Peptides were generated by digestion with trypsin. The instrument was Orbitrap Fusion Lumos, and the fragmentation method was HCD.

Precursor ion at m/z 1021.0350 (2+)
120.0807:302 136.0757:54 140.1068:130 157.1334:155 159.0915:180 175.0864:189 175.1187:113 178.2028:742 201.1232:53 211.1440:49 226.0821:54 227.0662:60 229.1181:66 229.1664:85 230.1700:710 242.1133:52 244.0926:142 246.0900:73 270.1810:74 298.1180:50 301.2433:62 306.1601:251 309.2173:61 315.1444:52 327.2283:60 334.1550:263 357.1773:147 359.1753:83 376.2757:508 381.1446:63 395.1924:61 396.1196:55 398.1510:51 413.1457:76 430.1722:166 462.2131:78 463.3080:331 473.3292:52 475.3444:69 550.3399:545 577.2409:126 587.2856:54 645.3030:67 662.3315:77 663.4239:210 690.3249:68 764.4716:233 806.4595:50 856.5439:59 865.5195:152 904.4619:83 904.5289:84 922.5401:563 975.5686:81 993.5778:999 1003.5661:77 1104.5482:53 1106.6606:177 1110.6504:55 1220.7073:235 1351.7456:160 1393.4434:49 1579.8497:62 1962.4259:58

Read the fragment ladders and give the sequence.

The neutral mass calculated from the precursor m/z 1021.0350 and charge 2+ is 2040.055 Da.

y ladder (C-terminus first), start = water + proton (19.018):
y1 376.2757: +357.2579 = K(+229.16)
y2 463.3080: +87.0323 = S
y3 550.3399: +87.0319 = S
y4 663.4239: +113.0840 = L/I
y5 764.4716: +101.0477 = T
y6 865.5195: +101.0479 = T
y7 922.5401: +57.0206 = G
y8 993.5778: +71.0377 = A
y9 1106.6606: +113.0828 = L/I
y10 1220.7073: +114.0467 = N
y11 1351.7456: +131.0383 = M
y13 1579.8497: +228.1041 = tentatively D + L/I, or E + V, or M + P, or N + N, order unknown
Last y ion to whole peptide (MH+): 461.21 = an unassigned stretch

The b ions, taken from the N-terminus, build up from a proton (1.007):
b2 334.1550: +333.1477 = tentatively F + W, order unknown
b3 462.2131: +128.0581 = Q
b4 577.2409: +115.0278 = D
b5 690.3249: +113.0840 = L/I

Reading, N- to C-terminus: [333.1477 Da]QDLMNLAGTTLSSK[TMT6plex] (unresolved stretches are given as masses). Leu and Ile weigh the same, so both are written L.

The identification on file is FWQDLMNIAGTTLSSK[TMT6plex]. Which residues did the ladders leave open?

The gap of 333.1477 is FW, calculated 333.148.
The whole peptide comes to 2040.055 Da, against 2040.055 measured.

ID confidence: 99%
Annotation: imm(F) (120.08), imm(W) (159.09), int. LS (201.12), int. DL (229.12), tag ion (230.17), int. QD (244.09), int. MN (246.09), a2 (306.16), int. WQ (315.14), b2 (334.16), int. QDL (357.18), int. LMN (359.18), y1 (376.28), int. WQD (430.17), b3 (462.21), y2 (463.31), y3 (550.34), b4 (577.24), a5 (662.33), y4 (663.42), b5 (690.32), y5 (764.47), y6 (865.52), y7-H2O (904.53), y7 (922.54), y8-H2O (975.57), y8 (993.58), y9 (1106.66), y10 (1220.71), y11 (1351.75), y13 (1579.85)